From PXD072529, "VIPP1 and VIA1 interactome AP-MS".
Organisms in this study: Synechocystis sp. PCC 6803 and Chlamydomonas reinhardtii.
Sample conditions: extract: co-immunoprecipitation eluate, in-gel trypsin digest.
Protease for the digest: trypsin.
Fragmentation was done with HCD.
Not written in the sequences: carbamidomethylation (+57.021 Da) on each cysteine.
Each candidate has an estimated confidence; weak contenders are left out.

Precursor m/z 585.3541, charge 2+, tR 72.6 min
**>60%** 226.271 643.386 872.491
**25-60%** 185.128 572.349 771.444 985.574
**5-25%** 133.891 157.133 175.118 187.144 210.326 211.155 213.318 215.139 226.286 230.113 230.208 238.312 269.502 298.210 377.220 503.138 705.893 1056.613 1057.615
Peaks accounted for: y1 175.118, y5 572.349, y6 643.386, y7 771.444, y8 872.491, y9 985.574, y10 1056.613, b2 185.128, b3 298.210, a2 157.133, internal LT-28 187.144, internal LT 215.139, internal TQ 230.113, y10 isotope 1057.615
Call: LALTQAANVLR
Reliability: confident, 99%
Alternative assignments: -
PTMs: none
Error: +0.7 ppm
From protein: Uncharacterized protein (CHLRE_03g179901v5, A0A2K3DXQ3)
Position in protein: 128-138
Protein's organism: Chlamydomonas reinhardtii